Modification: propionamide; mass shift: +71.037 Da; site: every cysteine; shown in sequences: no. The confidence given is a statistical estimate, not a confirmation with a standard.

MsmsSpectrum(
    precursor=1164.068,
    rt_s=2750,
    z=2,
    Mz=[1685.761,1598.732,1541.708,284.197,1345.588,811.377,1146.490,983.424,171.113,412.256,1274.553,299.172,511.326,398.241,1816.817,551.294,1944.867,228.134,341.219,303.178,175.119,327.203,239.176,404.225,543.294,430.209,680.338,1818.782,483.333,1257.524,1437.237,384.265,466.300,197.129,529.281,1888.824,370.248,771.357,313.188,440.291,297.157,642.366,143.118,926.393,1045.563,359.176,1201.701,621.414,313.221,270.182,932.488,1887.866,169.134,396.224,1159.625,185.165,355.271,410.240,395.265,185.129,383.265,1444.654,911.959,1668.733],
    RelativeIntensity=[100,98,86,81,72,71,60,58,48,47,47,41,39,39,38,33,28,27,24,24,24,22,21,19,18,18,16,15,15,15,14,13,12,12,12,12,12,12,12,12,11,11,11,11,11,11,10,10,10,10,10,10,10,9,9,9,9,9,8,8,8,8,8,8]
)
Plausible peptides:
#1 VAIVGAMSGPVAQYGDMEFTGAR (99%)
Bond coverage: 19 of 22 | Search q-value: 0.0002 | Precursor neutral mass: 2326.121 Da | Residues the ladder does not order: V1-A2, G15-D16, G21-A22
Labelled peaks: [(143.12, "a2"), (169.13, "int PV-CO"), (171.11, "b2"), (175.12, "y1"), (185.13, "int AI"), (197.13, "int PV"), (228.13, "int VGA"), (270.18, "int IVG"), (284.20, "b3"), (299.17, "int VAQ"), (303.18, "y3"), (341.22, "int AIVG"), (355.27, "a4"), (359.18, "int VGAM"), (383.27, "b4"), (396.22, "int PVAQ"), (404.23, "y4"), (440.29, "b5"), (483.33, "a6"), (511.33, "b6"), (551.29, "y5"), (642.37, "b7"), (680.34, "y6"), (771.36, "y14++"), (811.38, "y7"), (983.42, "y9"), (1146.49, "y10"), (1257.52, "y11-NH3"), (1274.55, "y11"), (1345.59, "y12"), (1444.65, "y13"), (1541.71, "y14"), (1598.73, "y15"), (1668.73, "y16-NH3"), (1685.76, "y16"), (1816.82, "y17"), (1944.87, "y19")]

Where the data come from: Proteins were subjected to digestion with trypsin. Tandem mass spectra were obtained on Q Exactive.